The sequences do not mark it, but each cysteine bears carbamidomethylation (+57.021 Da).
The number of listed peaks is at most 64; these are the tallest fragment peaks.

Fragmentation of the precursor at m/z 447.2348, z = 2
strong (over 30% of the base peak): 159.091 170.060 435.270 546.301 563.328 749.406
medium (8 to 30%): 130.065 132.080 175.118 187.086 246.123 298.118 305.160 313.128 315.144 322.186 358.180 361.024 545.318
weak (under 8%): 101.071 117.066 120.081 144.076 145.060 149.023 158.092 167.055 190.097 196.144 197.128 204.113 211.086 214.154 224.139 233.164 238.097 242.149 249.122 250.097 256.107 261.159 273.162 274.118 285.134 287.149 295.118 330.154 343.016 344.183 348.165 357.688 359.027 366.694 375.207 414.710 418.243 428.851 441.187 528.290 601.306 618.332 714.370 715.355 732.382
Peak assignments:
ion	m/z
imm Q	101.071
a2+	117.066
imm F	120.081
b2+	145.060
y1-NH3+	158.092
imm W	159.091
y1+	175.118
QI-CO internal	214.154
IF-CO internal	233.164
QI internal	242.149
SW-CO internal	246.123
SW-H2O internal	256.107
IF internal	261.159
SW internal	274.118
WQ-CO internal	287.149
y2-NH3+	305.160
b3-H2O+	313.128
WQ internal	315.144
y2+	322.186
y5-NH3++	366.694
y5++	375.207
y3-NH3+	418.243
y3+	435.270
b4-H2O+	441.187
y4-H2O+	545.318
y4-NH3+	546.301
y4+	563.328
y5-NH3+	732.382
y5+	749.406
Assignment: GSWQIFR (confidence 0.99)
Precursor error: -0.5 ppm | Share of listed intensity explained: 74% | Cleavages seen: 5 of 6 | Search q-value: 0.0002 | Protein match: Polysulfide reductase chain A (NAMH_1518, B9L6C0) | Location: 432-438

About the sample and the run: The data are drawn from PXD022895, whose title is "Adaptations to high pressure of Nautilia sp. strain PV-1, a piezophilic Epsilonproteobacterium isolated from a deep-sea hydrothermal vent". Material from Nautilia sp. PV-1 was analysed. Recorded for this sample: strain: PV-1; material: cells; genome: NZ_CP026530. The protease here was trypsin. Data were collected on Q Exactive HF.